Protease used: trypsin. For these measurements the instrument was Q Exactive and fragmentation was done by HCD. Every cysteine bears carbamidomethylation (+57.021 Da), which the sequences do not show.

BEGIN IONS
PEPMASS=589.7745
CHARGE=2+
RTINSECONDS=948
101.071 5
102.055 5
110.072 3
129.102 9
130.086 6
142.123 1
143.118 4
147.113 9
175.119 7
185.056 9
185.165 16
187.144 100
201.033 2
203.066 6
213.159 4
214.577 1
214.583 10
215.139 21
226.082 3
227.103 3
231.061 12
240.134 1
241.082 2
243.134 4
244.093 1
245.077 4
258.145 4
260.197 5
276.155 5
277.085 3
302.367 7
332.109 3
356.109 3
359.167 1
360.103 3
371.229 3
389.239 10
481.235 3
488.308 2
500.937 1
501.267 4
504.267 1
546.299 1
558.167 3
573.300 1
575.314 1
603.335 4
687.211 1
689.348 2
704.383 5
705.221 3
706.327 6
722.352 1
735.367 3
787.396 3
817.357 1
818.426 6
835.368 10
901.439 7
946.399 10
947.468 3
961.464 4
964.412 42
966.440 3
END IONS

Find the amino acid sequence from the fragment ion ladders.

With a charge of 2+, the precursor at m/z 589.7745 amounts to 1177.534 Da as a neutral molecule.

y series, read from the C-terminus, starting from water plus a proton (19.018):
y1 147.113: +128.095 = K
y2 260.197: +113.084 = L/I
y3 389.239: +129.042 = E
y4 504.267: +115.028 = D
y6 706.327: +202.060 = a mass that would fit A + M, or D + S
y7 835.368: +129.041 = E
y8 964.412: +129.044 = E
Whole peptide (MH+) minus the last y ion: 214.13 = a mass that would fit L/I + T

So far the sequence reads (214.13 Da)EE(202.060 Da)DELK, with masses in place of the unread parts. Any L could be I.

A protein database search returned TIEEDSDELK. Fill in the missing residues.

TI accounts for the 214.13 gap (calc. 214.132).
DS accounts for the 202.060 gap (calc. 202.059).
Its calculated mass is 1177.535 Da, and the precursor gives 1177.534.

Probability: 99%
Peak identities: 147.113: y1, 260.197: y2, 389.239: y3, 504.267: y4, 706.327: y6, 835.368: y7, 964.412: y8, 215.139: b2, 129.102: y1-H2O, 130.086: y1-NH3, 371.229: y3-H2O, 817.357: y7-H2O, 946.399: y8-H2O, 187.144: a2, 185.056: internal DS-H2O, 203.066: internal DS, 243.134: internal IE, 245.077: internal ED, 332.109: internal EDS, 102.055: E immonium